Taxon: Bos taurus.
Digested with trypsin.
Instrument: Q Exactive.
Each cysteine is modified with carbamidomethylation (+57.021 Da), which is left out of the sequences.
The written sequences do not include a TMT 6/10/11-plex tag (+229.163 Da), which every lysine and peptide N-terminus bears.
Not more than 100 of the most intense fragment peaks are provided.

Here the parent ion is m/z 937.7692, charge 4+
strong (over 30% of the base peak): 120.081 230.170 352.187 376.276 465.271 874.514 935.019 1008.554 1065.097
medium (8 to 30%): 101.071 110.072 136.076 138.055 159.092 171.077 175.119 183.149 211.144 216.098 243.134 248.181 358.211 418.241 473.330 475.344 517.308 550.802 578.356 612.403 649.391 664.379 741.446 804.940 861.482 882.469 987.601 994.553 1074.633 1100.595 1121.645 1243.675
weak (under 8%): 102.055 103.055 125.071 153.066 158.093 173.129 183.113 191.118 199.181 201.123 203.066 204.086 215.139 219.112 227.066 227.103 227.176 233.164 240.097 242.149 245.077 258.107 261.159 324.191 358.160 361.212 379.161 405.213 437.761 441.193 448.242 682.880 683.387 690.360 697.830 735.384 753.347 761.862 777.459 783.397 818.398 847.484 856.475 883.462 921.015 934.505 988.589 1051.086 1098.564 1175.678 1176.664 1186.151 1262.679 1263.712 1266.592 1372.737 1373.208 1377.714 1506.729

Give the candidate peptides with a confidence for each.
MSLSSFIVNRPFLFFILEDSTSLPLFVGSVR (confidence 0.99)

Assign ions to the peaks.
[(102.055, "E immonium"), (120.081, "F immonium"), (158.093, "y1-NH3"), (173.129, "int SL-CO"), (175.119, "y1"), (183.113, "int SL-H2O"), (183.149, "int LP-CO"), (199.181, "int IL-CO"), (201.123, "int SL"), (203.066, "int DS"), (211.144, "int LP"), (215.139, "int LE-CO"), (227.066, "int ED-H2O"), (227.176, "int IL"), (230.170, "whole tag"), (233.164, "int FI-CO"), (243.134, "int LE"), (245.077, "int ED"), (261.159, "int FI"), (358.160, "int LED"), (358.211, "int PFL"), (361.212, "b1"), (418.241, "y4"), (437.761, "y8^2"), (448.242, "b2"), (517.308, "y5"), (664.379, "y6"), (682.880, "b10^2"), (683.387, "b10^2 13C"), (735.384, "b5"), (777.459, "y7"), (804.940, "b12^2"), (861.482, "b13^2"), (874.514, "y8"), (882.469, "b6"), (935.019, "b14^2"), (987.601, "y9"), (1008.554, "b15^2"), (1065.097, "b16^2"), (1074.633, "y10"), (1121.645, "b17^2"), (1175.678, "y11"), (1186.151, "b18^2"), (1243.675, "b19^2")]

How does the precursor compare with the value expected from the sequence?
Using the theoretical m/z of 937.7651, one obtains an error of +4.4 ppm.

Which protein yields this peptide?
Alpha-2-antiplasmin (SERPINF2, P28800), residues 405 to 435.